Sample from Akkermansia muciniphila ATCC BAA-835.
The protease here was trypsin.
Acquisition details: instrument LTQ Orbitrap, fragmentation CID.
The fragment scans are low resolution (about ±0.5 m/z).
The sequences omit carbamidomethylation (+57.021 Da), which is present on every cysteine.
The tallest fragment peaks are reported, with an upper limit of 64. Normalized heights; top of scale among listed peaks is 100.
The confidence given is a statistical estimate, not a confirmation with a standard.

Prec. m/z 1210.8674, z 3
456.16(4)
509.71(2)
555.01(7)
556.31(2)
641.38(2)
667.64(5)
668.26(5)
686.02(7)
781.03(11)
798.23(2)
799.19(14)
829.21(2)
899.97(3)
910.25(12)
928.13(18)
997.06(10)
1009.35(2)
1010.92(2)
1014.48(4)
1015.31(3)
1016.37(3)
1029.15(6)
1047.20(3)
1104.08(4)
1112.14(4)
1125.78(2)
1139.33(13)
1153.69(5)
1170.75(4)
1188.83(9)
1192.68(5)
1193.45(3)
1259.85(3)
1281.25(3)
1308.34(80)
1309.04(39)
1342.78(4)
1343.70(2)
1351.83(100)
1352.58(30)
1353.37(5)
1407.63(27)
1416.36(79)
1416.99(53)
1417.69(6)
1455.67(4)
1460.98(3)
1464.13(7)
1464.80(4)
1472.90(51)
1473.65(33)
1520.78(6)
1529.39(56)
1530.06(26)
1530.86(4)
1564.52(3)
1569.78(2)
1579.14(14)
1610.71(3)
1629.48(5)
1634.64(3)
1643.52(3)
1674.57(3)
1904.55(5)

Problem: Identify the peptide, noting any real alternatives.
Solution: EGASEVLLESPAAVEQDFESNHFEDCYDVTDK (prob. 85%)

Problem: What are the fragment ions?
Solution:
y7	899.97
y13	1629.48
y16 2+	1010.92
y18 2+	1139.33
y19 2+	1188.83
y21 2+	1259.85
y23 2+	1351.83
y24 2+	1416.36
y25 2+	1472.90
y26 2+	1529.39
y27 2+	1579.14
y28 2+	1643.52
b7	686.02
b8	799.19
b9	928.13
b11	1112.14
b16	1610.71
y24-H2O 2+	1407.63
b6-H2O	555.01
b8-H2O	781.03
b9-H2O	910.25
y8-H2O or b10-H2O	997.06
y22 2+ or b24 2+	1308.34

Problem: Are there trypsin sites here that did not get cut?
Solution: Zero.

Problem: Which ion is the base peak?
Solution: The peak at m/z 1351.83 belongs to y23 2+, i.e. the last 23 residues (SPAAVEQDFESNHFEDCYDVTDK), charge 2+.

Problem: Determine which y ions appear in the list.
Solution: y7, y13, y16, y18, y19, y21, y23, y24, y25, y26, y27 and y28.

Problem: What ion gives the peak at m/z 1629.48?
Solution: It is y13 at m/z 1629.48: the last 13 residues (SNHFEDCYDVTDK), charge 1+.